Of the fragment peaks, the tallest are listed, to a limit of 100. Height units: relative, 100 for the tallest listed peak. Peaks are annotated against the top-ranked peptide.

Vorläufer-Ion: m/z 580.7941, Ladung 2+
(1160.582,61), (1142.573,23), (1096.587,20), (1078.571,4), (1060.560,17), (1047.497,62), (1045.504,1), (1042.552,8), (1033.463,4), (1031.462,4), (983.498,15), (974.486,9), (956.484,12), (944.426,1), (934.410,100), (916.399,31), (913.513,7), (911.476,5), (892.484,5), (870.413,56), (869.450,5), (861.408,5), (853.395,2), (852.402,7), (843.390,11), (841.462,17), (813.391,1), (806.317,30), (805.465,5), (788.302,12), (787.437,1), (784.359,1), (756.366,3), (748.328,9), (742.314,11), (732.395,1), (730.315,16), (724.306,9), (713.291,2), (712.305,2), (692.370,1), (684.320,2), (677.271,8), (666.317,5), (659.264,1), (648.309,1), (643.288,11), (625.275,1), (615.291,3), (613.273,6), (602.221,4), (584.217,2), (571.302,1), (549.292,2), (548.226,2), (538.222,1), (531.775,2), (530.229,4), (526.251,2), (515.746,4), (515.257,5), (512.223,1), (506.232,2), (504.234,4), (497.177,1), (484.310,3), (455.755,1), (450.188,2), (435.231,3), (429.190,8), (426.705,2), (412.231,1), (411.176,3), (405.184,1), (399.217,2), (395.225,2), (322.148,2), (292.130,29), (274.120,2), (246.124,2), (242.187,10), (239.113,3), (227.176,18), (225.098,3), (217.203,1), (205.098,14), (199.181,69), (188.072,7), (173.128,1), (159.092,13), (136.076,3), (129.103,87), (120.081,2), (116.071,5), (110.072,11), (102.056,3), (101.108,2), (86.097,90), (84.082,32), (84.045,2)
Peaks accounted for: y1 at 205.098, y2 at 292.130, y3 at 429.190, y4 at 530.229, y5 at 677.271, y6 at 806.317, y7 at 934.410, y8 at 1047.497, b2 at 227.176, b4 at 484.310, b6 at 732.395, b7 at 869.450, b7++ at 435.231, b8 at 956.484, y2-H2O at 274.120, y3-H2O at 411.176, y4-H2O at 512.223, y5-CH4SO at 613.273, y5-H2O at 659.264, y6-CH4SO at 742.314, y6-H2O at 788.302, y7-CH4SO at 870.413, y7-H2O at 916.399, y8-CH4SO at 983.498, y8-NH3++ at 515.746, b8-CH4SO at 892.484, a2 at 199.181, a7 at 841.462, precursor at 1160.582, internal-HS at 225.098, internal-TH at 239.113, internal-LK at 242.187, internal-KEM(+15.99)T at 506.232, imm E-H2O at 84.045, imm K-NH3 at 84.082, imm L/I at 86.097, imm K at 101.108, imm E at 102.056, imm H at 110.072, imm W at 159.092
Likeliest peptide: ILKEM(+15.99)THSW
Posterior probability: 0.99
Modifications: oxidation on M5
Monoisotopic mass: 1159.5696 Da
Share of listed intensity explained: 69%
Order taken from the database: none

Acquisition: The biological source of the sample is Homo sapiens. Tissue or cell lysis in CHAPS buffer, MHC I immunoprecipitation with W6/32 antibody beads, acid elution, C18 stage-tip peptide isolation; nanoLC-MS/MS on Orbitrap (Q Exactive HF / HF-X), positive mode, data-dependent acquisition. Experimental condition: extract: MHC class I immunoprecipitated peptides. Protease treatment was omitted before the peptides were measured.